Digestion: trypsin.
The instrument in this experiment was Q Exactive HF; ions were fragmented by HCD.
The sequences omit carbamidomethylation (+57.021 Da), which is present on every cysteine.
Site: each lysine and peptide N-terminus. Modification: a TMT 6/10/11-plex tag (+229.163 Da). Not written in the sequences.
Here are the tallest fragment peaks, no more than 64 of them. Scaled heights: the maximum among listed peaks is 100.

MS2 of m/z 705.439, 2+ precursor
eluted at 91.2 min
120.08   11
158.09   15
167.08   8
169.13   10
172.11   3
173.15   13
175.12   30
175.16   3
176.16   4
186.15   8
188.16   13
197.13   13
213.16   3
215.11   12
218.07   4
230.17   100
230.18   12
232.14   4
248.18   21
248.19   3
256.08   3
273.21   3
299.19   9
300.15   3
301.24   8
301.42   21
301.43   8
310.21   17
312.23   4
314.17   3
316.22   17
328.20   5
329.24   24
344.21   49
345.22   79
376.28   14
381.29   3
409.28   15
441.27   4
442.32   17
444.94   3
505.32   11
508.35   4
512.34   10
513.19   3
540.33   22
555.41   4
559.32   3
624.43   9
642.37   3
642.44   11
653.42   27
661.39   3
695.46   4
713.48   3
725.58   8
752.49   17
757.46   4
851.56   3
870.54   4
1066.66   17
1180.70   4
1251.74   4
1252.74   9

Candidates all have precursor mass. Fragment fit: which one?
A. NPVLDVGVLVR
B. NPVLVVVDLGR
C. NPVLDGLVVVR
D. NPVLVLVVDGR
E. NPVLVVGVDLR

Best fit: B

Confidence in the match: 0.99
Identified fragments:
175.12: y_1 +R
232.14: y_2 +G
345.22: y_3 +L
559.32: y_5 +VD
757.46: y_7 +VV
870.54: y_8 +L
1066.66: y_10 +PV
344.21: b_1 +N
441.27: b_2 +P
540.33: b_3 +V
653.42: b_4 +L
752.49: b_5 +V
851.56: b_6 +V
158.09: y_1-NH3
215.11: y_2-NH3
328.20: y_3-NH3
316.22: a_1
512.34: a_3
169.13: internal PV-CO
197.13: internal PV
213.16: internal VL
310.21: internal PVL
312.23: internal VLV
314.17: internal VVD
409.28: internal PVLV
508.35: internal PVLVV
230.17: whole tag